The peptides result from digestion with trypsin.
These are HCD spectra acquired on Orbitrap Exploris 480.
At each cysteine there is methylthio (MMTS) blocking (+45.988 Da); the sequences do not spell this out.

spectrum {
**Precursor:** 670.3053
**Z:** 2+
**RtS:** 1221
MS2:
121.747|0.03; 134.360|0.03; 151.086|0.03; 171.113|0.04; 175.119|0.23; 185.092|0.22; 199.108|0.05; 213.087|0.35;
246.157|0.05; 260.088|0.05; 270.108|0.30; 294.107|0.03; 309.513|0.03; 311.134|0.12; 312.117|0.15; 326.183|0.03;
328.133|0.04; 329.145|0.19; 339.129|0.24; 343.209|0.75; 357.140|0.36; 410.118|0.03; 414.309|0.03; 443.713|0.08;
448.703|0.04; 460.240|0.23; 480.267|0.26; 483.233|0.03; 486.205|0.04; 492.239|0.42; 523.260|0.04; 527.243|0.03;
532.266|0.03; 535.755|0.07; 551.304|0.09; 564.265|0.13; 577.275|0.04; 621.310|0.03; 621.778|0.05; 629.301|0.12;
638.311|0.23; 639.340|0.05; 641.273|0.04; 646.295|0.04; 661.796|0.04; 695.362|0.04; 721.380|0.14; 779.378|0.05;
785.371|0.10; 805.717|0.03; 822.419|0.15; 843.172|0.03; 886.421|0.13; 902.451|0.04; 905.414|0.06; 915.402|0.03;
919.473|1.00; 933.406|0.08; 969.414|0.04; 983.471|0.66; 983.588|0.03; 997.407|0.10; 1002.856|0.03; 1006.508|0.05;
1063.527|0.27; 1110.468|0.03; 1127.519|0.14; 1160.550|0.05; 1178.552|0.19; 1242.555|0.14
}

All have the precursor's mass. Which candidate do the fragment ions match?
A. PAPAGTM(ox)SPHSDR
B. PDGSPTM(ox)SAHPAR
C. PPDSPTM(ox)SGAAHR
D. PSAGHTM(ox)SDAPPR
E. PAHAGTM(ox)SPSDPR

B, which is PDGSPTM(ox)SAHPAR.

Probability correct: 0.99
Peak assignments:
171.113	PT-CO internal
175.119	y1
185.092	a2
199.108	PT internal
213.087	b2
246.157	y2
260.088	DGS internal
270.108	b3
326.183	y3-NH3
329.145	a4
339.129	b4-H2O
343.209	y3
357.140	b4
443.713	y8++
460.240	y9-CH4SO++
480.267	y4
483.233	y9-H2O++
492.239	y9++
527.243	y10-NH3++
532.266	y11-CH4SO++
535.755	y10++
551.304	y5
564.265	y11++
621.310	y6-NH3
621.778	y12++
641.273	PTM(ox)SAH internal
661.796	precursor-NH3++
785.371	y7
822.419	y8-CH4SO
886.421	y8
919.473	y9-CH4SO
933.406	b10-CH4SO
969.414	a10
983.471	y9
997.407	b10
1006.508	y10-CH4SO
1063.527	y11-CH4SO
1127.519	y11
1178.552	y12-CH4SO
1242.555	y12